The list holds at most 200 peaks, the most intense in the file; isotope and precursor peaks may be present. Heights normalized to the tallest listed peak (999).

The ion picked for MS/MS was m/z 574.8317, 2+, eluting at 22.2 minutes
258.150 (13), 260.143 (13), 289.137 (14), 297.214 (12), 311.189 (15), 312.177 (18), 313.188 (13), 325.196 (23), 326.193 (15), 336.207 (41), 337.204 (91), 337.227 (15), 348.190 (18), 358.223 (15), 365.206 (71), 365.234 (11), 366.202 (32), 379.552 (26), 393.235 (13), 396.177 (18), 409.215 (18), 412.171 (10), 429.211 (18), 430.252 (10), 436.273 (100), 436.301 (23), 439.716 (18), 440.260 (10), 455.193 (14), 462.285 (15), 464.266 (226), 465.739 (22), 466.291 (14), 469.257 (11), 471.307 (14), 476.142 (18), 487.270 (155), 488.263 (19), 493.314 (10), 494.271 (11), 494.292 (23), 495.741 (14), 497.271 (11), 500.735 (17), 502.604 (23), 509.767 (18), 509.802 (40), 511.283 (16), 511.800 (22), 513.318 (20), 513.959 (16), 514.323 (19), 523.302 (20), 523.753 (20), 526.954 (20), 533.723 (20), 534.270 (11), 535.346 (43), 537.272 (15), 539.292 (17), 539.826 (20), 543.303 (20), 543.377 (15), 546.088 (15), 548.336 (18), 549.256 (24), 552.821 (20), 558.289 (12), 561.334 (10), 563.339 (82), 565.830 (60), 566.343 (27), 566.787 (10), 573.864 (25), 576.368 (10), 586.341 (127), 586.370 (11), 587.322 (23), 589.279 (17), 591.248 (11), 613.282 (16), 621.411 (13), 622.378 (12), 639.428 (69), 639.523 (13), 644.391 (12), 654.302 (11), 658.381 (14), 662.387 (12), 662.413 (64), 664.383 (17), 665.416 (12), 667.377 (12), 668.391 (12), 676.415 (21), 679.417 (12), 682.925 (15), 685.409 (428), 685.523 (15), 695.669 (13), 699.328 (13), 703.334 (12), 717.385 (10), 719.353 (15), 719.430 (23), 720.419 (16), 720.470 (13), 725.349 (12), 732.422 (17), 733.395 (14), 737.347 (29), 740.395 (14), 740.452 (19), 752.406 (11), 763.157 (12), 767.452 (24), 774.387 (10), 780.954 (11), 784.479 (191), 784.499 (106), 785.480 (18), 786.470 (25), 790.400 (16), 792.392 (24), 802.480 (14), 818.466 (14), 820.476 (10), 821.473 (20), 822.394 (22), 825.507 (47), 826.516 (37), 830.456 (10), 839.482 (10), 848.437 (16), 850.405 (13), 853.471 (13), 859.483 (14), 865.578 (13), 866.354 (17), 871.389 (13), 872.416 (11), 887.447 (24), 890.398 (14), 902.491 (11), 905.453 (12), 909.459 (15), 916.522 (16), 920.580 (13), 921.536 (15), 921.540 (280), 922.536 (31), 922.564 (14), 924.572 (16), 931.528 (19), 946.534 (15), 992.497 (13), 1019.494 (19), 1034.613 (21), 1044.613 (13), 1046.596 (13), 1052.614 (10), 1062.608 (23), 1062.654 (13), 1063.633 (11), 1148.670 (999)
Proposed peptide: AGVHVVVGTPGR
Reliability: very high, 99%
PTMs: none
Mass error: +2.3 ppm
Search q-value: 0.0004
Precursor neutral mass: 1147.649 Da
Specificity: one end was not made by the enzyme
Residues the ladder does not order: A1-V3, P10-R12
Annotated peaks:
- 258.150: internal VGT
- 311.189: y3-H2O
- 312.177: y3-NH3
- 336.207: internal VHV
- 430.252: y4
- 436.273: a5
- 464.266: b5
- 469.257: y5-H2O
- 487.270: y5
- 535.346: a6
- 563.339: b6
- 565.830: prec-H2O^2
- 586.341: y6
- 644.391: b7-H2O
- 662.413: b7
- 668.391: y7-NH3
- 685.409: y7
- 719.430: b8
- 767.452: y8-NH3
- 784.479: y8
- 785.480: y8 isotope
- 802.480: b9-H2O
- 820.476: b9
- 921.536: y9
- 1148.670: prec

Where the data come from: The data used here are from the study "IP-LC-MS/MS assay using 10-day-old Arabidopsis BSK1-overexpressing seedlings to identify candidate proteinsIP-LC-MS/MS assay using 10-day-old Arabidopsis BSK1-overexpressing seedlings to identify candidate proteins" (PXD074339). Taxon: Arabidopsis thaliana. The sample: material: seedlings; time: 10 days; extract: anti-GFP immunoprecipitation. Protein cleavage by trypsin. These are CID spectra acquired on timsTOF Pro.